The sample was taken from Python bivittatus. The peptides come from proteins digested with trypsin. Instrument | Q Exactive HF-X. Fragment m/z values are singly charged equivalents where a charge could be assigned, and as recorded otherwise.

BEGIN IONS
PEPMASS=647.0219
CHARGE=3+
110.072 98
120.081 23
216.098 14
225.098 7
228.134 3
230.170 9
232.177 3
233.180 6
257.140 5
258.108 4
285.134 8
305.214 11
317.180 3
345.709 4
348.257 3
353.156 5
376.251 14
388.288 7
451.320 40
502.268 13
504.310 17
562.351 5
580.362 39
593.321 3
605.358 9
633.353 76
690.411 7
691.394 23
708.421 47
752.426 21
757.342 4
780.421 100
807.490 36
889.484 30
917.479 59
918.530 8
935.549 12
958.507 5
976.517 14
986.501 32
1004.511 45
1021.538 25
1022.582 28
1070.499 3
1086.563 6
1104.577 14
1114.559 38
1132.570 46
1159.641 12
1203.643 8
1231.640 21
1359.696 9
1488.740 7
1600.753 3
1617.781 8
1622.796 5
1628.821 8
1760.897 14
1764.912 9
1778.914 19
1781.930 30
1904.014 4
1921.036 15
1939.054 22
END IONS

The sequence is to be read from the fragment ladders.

A neutral mass of 1938.044 Da follows from the precursor at m/z 647.0219 with charge 3+.

The y series goes from the C-terminus, and its starting value is water plus a proton (19.018):
y1 451.320: +432.302 = K(+304.21)
y2 580.362: +129.042 = E
y3 708.421: +128.059 = Q
y4 807.490: +99.069 = V
y5 935.549: +128.059 = Q
y6 1022.582: +87.033 = S
y7 1159.641: +137.059 = H
Remaining mass between the last y ion and MH+: 779.41 = an unread stretch

b-ion ladder, read starting at the N-terminus, from a single proton (1.007):
b1 376.251: +375.244 = A with the terminal +304.21
b2 504.310: +128.059 = Q
b3 633.353: +129.043 = E
b4 780.421: +147.068 = F
b5 917.479: +137.058 = H
b6 1004.511: +87.032 = S
b7 1132.570: +128.059 = Q
b8 1231.640: +99.070 = V
b9 1359.696: +128.056 = Q
b10 1488.740: +129.044 = E
Delta mass, final b ion to full peptide (MH+ minus water): 432.30 = K(+304.21)

Answer: the peptide is (tmtpro)-AQEFHSQVQEK(tmtpro), with calculated mass 1938.046 Da.

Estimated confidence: 99%
Annotation: 451.320 = y1, 580.362 = y2, 708.421 = y3, 807.490 = y4, 935.549 = y5, 1022.582 = y6, 1159.641 = y7, 376.251 = b1, 504.310 = b2, 633.353 = b3, 780.421 = b4, 917.479 = b5, 1004.511 = b6, 1132.570 = b7, 1231.640 = b8, 1359.696 = b9, 1488.740 = b10, 562.351 = y2-H2O, 690.411 = y3-H2O, 691.394 = y3-NH3, 345.709 = y3-H2O 2+, 918.530 = y5-NH3, 986.501 = b6-H2O, 1114.559 = b7-H2O, 348.257 = a1, 605.358 = a3, 752.426 = a4, 889.484 = a5, 976.517 = a6, 1104.577 = a7, 1203.643 = a8, 1939.054 = parent, 216.098 = int SQ, 225.098 = int HS, 228.134 = int QV, 257.140 = int FH-CO, 258.108 = int QE, 285.134 = int FH, 353.156 = int HSQ, 110.072 = imm. H, 120.081 = imm. F, 305.214 = whole tag